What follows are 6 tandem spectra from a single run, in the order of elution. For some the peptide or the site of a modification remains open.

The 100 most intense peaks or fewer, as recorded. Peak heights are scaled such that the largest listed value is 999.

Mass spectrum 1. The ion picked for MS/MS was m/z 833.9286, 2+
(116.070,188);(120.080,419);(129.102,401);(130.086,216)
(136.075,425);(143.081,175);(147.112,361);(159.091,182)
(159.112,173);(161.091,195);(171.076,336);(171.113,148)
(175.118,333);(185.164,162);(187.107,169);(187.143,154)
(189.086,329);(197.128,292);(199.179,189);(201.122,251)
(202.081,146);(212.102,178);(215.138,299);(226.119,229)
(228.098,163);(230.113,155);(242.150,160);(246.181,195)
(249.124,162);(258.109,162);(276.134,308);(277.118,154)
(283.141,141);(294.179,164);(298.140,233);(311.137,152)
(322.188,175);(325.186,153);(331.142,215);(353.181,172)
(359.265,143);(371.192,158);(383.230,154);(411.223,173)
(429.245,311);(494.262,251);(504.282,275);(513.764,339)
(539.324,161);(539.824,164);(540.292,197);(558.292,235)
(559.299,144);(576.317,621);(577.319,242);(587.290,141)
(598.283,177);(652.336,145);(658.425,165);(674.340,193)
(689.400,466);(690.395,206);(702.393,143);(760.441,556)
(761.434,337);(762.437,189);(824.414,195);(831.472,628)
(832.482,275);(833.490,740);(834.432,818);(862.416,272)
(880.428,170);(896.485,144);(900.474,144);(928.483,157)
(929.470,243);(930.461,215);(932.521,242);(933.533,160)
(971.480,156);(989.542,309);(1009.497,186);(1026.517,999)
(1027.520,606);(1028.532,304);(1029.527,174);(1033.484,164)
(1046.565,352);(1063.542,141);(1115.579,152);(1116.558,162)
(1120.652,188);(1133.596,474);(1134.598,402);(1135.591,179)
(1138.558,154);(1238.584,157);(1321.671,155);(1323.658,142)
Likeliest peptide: SRSTSESTAALGC[Carbamidomethyl]LVK
Conf.: 99%
Could also be: nothing close
Calculated monoisotopic mass: 1665.8356 Da; Neutral mass: 1665.843 Da; Specificity: one end was not made by the enzyme
Ion assignments: y8 831.472; y5 576.317; y7 760.441; y6 689.400; y1-H2O 129.102; y1 147.112; y8 13C 832.482; y5 13C 577.319; y9 932.521; y1-NH3 130.086; y2 246.181; y9 13C 933.533; y3 359.265

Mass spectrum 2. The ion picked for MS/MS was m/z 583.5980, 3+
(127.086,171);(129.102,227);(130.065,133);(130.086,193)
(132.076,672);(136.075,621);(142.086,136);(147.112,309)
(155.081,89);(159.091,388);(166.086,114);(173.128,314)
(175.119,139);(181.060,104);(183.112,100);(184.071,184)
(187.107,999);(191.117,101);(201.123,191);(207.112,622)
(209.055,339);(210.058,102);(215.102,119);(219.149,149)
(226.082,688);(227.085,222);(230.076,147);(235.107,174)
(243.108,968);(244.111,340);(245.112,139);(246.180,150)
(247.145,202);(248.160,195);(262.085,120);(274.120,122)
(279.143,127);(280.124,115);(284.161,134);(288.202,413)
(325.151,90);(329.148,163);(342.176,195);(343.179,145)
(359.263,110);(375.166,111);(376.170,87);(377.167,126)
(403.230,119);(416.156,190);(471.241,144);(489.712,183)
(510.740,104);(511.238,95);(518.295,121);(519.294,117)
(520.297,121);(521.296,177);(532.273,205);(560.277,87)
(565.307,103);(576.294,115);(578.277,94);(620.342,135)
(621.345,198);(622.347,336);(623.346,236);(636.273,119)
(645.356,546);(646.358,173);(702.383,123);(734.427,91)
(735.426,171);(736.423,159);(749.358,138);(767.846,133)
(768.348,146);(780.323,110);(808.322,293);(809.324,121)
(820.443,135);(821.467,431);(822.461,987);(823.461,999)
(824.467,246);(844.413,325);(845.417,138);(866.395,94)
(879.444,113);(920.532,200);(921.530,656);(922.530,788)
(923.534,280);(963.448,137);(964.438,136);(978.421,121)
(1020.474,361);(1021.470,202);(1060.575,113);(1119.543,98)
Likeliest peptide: not identified
Neutral mass: 1747.772 Da

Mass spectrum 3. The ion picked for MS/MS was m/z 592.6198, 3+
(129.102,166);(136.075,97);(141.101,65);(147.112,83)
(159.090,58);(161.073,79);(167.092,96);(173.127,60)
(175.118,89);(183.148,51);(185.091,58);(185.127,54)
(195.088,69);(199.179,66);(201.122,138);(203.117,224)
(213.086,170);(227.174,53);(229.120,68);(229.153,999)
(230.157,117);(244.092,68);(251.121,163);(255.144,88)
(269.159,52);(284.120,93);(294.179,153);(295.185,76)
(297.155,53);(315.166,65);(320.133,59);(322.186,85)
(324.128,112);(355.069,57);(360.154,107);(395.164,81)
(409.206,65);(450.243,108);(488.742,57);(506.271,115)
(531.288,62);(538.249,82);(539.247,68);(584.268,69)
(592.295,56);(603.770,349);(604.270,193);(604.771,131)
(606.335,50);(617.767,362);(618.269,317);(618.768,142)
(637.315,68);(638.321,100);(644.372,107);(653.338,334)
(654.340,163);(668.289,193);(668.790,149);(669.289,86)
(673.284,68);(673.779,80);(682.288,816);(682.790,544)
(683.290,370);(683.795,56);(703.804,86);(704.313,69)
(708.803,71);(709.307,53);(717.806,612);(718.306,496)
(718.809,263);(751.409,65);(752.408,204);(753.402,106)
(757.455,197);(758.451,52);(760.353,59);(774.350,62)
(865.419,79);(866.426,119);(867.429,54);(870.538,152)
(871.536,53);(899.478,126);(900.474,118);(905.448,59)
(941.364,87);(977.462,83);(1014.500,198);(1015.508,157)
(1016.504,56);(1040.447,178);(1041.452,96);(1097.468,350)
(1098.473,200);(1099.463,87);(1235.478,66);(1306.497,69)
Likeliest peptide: KGETFSC[Carbamidomethyl]MVGHEALPL
Conf.: 99%
Could also be: nothing close
Calculated monoisotopic mass: 1774.8382 Da; Neutral mass: 1774.838 Da; Specificity: one end was not made by the enzyme
Ion assignments: y2 229.153; b12++ 682.288; b13++ 717.806; b12++ 13C 682.790; b13++ 13C 718.306; b12++ 13C2 683.290; b11++ 617.767; b10 1097.468; b11++ 13C 618.269; b13++ 13C2 718.809; b10 13C 1098.473; b9 1040.447; b11++ 13C2 618.768; y2 13C 230.157; int GHE 324.128; b9 13C 1041.452; int GHEA 395.164; b12-NH3++ 673.779; b13-H2O++ 708.803; b12-H2O++ 673.284; b3 315.166; b14++ 774.350; b12++ 13C3 683.795; b13-H2O++ 13C 709.307; b3-H2O 297.155

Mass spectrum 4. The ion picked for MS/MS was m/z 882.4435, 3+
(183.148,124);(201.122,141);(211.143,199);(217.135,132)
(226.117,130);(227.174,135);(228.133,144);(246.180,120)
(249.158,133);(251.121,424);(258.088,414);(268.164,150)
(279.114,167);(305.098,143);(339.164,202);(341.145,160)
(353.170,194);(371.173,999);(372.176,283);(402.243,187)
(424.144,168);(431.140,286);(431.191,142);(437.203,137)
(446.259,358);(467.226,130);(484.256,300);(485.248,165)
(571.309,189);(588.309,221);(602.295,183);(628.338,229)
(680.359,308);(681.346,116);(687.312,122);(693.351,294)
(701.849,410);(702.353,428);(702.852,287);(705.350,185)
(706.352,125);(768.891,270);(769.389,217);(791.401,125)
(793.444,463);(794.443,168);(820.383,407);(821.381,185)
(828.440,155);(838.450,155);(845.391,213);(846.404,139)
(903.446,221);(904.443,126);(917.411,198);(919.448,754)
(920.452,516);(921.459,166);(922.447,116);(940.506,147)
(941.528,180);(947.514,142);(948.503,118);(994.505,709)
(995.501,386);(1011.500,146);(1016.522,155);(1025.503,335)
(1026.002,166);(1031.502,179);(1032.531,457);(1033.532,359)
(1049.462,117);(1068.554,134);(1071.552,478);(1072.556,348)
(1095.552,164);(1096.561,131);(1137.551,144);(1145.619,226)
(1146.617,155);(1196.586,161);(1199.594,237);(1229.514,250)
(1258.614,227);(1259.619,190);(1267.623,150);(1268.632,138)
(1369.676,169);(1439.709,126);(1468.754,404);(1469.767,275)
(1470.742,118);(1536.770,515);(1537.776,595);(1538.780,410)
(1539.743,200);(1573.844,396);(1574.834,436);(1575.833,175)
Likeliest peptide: QGNGTFVQTDKPLYTPGQQVYFR isolated at M+1
Conf.: 25%
Could also be: QGN[Deamidated]GTFVQTDKPLYTPGQQVYFR 15%; Q[Deamidated]GNGTFVQTDKPLYTPGQQVYFR 15%; something else 45%
Neutral mass: 2644.309 Da (M+1 peak)
Ion assignments, taking the likeliest candidate: y8 994.505; y12 1468.754; y8 13C 995.501; y12 13C 1469.767; y10 1258.614; y10 13C 1259.619; b13-NH3 1369.676; y3 485.248; y9 1095.552; y9 13C 1096.561; b7-NH3 687.312

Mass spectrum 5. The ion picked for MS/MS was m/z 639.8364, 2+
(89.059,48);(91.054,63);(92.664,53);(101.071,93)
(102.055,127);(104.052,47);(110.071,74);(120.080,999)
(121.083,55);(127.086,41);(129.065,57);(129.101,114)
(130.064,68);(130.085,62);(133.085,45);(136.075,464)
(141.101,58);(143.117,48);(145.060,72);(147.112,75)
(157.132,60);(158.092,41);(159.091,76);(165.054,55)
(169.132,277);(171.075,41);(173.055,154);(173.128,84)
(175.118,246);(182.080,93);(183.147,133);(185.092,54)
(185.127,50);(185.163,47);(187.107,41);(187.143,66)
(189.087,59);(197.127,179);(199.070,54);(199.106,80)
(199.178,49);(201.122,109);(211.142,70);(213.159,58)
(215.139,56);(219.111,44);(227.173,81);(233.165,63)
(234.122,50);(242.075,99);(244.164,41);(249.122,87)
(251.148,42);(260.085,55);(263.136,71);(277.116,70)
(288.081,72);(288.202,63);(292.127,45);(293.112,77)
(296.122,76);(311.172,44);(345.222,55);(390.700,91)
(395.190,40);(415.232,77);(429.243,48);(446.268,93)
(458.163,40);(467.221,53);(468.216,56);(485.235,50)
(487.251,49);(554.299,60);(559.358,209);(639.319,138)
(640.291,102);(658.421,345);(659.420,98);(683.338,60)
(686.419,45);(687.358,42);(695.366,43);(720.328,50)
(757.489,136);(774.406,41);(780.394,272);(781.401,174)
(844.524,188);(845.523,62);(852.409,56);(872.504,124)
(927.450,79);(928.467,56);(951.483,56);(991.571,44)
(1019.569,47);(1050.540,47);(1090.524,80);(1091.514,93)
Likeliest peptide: DGSFS[Formyl]VVITGLR
Conf.: 80%
Could also be: something else 20%
Neutral mass: 1277.658 Da
Ion assignments: imm(F) 120.080; y6 658.421; y1 175.118; y5 559.358; b2 173.055; y7 757.489; y8 872.504; b3-H2O 242.075; y6 13C 659.420; y4 446.268; a2 145.060; y2 288.202; imm(F) 13C 121.083; y3 345.222; b3 260.085; b7 720.328; y4-NH3 429.243; y9 1019.569; int GSF 292.127; y1-NH3 158.092

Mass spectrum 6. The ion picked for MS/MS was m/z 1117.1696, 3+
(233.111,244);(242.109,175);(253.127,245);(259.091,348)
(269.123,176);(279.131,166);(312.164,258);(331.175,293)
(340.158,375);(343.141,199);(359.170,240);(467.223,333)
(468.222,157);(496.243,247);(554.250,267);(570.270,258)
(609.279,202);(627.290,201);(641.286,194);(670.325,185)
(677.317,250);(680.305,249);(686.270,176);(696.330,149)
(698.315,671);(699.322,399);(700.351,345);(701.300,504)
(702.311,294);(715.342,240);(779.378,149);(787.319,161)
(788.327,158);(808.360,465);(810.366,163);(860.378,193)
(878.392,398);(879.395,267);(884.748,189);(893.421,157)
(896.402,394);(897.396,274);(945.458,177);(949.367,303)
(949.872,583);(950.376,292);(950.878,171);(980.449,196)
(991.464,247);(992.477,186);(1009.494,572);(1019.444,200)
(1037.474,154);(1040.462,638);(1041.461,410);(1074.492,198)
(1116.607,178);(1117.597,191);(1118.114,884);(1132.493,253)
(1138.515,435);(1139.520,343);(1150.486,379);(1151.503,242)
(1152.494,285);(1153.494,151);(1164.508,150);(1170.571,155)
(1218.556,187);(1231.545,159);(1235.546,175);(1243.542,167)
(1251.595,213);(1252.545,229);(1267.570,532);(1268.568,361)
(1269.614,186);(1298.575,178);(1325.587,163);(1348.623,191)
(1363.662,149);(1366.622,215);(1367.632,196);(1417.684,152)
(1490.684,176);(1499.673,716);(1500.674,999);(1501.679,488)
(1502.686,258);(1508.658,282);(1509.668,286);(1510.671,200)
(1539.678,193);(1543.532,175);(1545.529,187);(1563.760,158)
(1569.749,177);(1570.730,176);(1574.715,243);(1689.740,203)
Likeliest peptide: no reliable match
Neutral mass: 3348.487 Da

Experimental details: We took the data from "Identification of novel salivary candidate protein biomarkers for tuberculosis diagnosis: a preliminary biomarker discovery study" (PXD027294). Sample: Homo sapiens. Saliva from people presenting with symptoms suggestive of tuberculosis was profiled by label-free shotgun proteomics to find candidate diagnostic protein biomarkers. Eleven confirmed TB cases were age-matched with eleven patients with other respiratory diseases, and pooled TB and non-TB samples were also run. Sample details: material: saliva. Protein digestion was performed with trypsin. Fragmentation by HCD; spectra measured on Q Exactive.